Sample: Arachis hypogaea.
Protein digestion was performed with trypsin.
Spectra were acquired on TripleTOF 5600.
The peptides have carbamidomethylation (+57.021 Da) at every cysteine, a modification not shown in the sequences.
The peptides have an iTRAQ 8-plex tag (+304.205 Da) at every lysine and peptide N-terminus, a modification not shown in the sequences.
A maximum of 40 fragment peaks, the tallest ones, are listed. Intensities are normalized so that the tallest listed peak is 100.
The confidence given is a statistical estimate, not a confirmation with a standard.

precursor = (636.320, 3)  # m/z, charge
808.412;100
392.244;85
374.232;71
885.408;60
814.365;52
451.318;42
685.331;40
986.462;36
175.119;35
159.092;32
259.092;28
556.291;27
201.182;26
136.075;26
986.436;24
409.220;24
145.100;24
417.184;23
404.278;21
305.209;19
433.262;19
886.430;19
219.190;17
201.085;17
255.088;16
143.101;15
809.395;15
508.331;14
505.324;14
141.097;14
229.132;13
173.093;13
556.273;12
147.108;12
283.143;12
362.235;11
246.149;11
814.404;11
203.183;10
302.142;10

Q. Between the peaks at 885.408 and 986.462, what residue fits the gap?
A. gap=101.054; residue=threonine (T); residue mass=101.048

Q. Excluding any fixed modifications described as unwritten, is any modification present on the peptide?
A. Nope.

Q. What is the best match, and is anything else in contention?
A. SPFGDLTAEEFYAR, probability 99%

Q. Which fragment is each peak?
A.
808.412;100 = b5
392.244;85 = b1
374.232;71 = n/a
885.408;60 = y7
814.365;52 = y6
451.318;42 = n/a
685.331;40 = y5
986.462;36 = y8
175.119;35 = y1
159.092;32 = n/a
259.092;28 = EE internal
556.291;27 = y4
201.182;26 = n/a
136.075;26 = Y immonium
986.436;24 = n/a
409.220;24 = y3
145.100;24 = n/a
417.184;23 = n/a
404.278;21 = n/a
305.209;19 = n/a
433.262;19 = n/a
886.430;19 = n/a
219.190;17 = n/a
201.085;17 = AE internal
255.088;16 = n/a
143.101;15 = n/a
809.395;15 = n/a
508.331;14 = n/a
505.324;14 = n/a
141.097;14 = n/a
229.132;13 = y2-17
173.093;13 = TA internal
556.273;12 = n/a
147.108;12 = n/a
283.143;12 = n/a
362.235;11 = n/a
246.149;11 = n/a
814.404;11 = n/a
203.183;10 = n/a
302.142;10 = n/a

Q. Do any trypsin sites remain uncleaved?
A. None.

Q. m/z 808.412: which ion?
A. The ion observed at m/z 808.412 is b5. It represents the first 5 residues (SPFGD), charge 1+.